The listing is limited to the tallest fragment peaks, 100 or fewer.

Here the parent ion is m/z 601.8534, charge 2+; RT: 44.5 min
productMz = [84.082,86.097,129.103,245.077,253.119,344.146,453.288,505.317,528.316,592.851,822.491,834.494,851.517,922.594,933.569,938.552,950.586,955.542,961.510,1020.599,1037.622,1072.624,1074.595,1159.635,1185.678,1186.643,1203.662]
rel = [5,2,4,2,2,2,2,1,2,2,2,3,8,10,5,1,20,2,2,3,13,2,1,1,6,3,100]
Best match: KPRKNLNVSF
Estimated probability: 0.90
Chemical formula: C54H91N17O14; Precursor error: -0.7 ppm; Cleavages seen: 4 of 9; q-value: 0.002; Taxon: Homo sapiens; Precursor neutral mass: 1201.692 Da; Order not fixed by the main ion series: P2-N7
Annotated peaks: 84.082 Imm-K-NH3; 86.097 Imm-L/I; 253.119 y2; 592.851 prec-H2O++; 834.494 b7-NH3; 851.517 b7; 922.594 a8; 933.569 b8-NH3; 950.586 b8; 1020.599 b9-NH3; 1037.622 b9; 1074.595 y9

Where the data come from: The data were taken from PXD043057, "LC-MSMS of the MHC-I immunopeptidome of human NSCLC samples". The sample was prepared from Homo sapiens. Sample conditions: material: lung tumor tissue; clinical group: non-small cell lung carcinoma; extract: MHC class I immunoprecipitation (W6/32), eluted peptides. No protease was added before measurement. Data were collected on orbitrap.